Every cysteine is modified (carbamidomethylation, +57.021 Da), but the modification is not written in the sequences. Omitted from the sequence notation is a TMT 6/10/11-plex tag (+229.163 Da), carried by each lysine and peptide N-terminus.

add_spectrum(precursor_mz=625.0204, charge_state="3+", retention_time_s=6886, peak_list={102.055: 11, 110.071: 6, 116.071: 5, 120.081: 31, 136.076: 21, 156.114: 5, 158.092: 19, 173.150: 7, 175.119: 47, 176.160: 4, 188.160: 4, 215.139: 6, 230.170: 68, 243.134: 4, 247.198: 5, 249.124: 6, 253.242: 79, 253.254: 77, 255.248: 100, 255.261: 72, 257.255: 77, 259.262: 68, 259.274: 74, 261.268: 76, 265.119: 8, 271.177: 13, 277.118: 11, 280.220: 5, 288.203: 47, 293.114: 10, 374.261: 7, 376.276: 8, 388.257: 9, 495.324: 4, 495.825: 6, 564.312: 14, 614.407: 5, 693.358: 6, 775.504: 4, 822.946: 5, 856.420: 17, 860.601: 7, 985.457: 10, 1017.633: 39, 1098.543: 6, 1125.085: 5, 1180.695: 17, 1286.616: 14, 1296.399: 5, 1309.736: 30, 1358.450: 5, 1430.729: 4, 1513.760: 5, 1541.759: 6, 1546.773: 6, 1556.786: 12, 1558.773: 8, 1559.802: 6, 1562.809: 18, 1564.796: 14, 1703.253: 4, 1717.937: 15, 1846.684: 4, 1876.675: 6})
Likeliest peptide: KSTLEYEFELR (very high)
Modifications: only the fixed ones
Share of listed intensity explained: 33%
Cleavages seen: 8 of 10
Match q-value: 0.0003
Residues whose order the peaks leave open: S2-T3, F8-E9
Fragment matches: 102.055 (imm(E)), 120.081 (imm(F)), 136.076 (imm(Y)), 158.092 (y(1)-NH3), 175.119 (y(1)), 230.170 (cleaved tag), 271.177 (y(2)-NH3), 288.203 (y(2)), 388.257 (b(3)^2+), 564.312 (y(4)), 693.358 (y(5)), 775.504 (b(3)), 856.420 (y(6)), 985.457 (y(7)), 1017.633 (b(5)), 1098.543 (y(8)), 1180.695 (b(6)), 1286.616 (y(10)), 1309.736 (b(7))

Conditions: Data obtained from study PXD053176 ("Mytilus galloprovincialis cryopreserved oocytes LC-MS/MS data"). This one is from Mytilus galloprovincialis. Sample details: material: oocytes; multiplexed conditions: seawater control, DMSO 1.5 M, ethylene glycol 1.5 M, each cryoprotectant with flash freezing or monitored slow freezing; fraction: 4. Enzyme used for proteolysis: trypsin. Source instrument: LTQ Orbitrap Elite.